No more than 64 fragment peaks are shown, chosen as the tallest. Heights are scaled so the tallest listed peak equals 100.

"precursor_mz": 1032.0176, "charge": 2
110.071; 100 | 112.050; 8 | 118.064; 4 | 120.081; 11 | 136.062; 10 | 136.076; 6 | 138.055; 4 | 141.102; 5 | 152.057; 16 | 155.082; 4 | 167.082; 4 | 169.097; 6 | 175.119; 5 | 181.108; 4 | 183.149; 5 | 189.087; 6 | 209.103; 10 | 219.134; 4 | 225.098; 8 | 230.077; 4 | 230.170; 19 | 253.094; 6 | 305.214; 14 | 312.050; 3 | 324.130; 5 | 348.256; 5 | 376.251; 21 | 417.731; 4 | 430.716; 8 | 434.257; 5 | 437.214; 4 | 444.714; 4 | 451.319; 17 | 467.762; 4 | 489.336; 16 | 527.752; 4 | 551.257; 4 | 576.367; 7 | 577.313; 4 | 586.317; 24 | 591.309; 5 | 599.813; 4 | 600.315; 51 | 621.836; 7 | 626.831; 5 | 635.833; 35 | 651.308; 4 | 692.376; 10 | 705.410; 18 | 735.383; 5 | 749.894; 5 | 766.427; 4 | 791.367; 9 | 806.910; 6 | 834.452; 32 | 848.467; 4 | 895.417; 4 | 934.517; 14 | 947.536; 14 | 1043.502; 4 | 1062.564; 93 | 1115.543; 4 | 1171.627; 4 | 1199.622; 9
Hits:
  [TMTpro]-AISEELDHALNDMTSI (confidence 99%)
Modifications: a TMTpro tag on the N-terminus
Molecular formula: C81[13C]7H144N20[15N]2O32S
Monoisotopic mass: 2062.0213 Da
Matched intensity: 66%
Neutral mass: 2062.021 Da
Order not fixed by the main ion series: N11-D12, M13-T14, S15-I16
Peak assignments: Imm-H 110.071, int(HA-CO) 181.108, int(TS) 189.087, int(HA) 209.103, y2 219.134, int(DH-CO) 225.098, int(ND) 230.077, int(DH) 253.094, intact tag 305.214, int(DHA) 324.130, a1 348.256, b1 376.251, int(LDHA) 437.214, b2 489.336, b3 576.367, b8-H2O²⁺ 591.309, b8²⁺ 600.315, b9-H2O²⁺ 626.831, b9²⁺ 635.833, b10²⁺ 692.376, b4 705.410, b12²⁺ 806.910, b5 834.452, b6 947.536, b7 1062.564, a8 1171.627, b8 1199.622

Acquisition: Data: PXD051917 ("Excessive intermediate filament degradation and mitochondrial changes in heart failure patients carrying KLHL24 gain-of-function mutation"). The biological source of the sample is Homo sapiens. Digestion was done with trypsin. These are HCD spectra acquired on Orbitrap Exploris 480.